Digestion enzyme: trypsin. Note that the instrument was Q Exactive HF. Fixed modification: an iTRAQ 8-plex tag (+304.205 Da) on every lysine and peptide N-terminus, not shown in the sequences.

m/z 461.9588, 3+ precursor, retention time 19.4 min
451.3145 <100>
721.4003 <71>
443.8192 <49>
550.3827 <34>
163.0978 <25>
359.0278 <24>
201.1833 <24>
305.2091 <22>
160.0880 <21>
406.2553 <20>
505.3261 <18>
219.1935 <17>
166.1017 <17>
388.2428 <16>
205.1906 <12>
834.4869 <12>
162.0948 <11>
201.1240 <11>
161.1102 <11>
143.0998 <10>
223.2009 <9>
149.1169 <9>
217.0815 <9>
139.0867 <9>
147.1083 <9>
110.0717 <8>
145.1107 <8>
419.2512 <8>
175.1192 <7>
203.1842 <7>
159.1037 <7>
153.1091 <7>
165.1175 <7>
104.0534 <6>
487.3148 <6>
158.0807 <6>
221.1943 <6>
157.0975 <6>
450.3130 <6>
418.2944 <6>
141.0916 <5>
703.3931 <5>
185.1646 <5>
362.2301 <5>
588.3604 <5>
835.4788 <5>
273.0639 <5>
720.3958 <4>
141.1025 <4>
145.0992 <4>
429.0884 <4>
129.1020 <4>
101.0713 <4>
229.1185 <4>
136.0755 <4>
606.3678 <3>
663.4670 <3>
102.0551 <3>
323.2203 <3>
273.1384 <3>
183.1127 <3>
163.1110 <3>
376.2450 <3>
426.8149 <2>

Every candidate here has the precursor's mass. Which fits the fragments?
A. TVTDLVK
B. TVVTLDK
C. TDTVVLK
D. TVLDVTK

Answer: A (TVTDLVK).

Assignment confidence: secure
Peaks accounted for:
intact tag 305.2091
b1 406.2553
y1 451.3145
b2-H2O 487.3148
b2 505.3261
y2 550.3827
b3-H2O 588.3604
b3 606.3678
y3 663.4670
b4-H2O 703.3931
b4 721.4003
b5 834.4869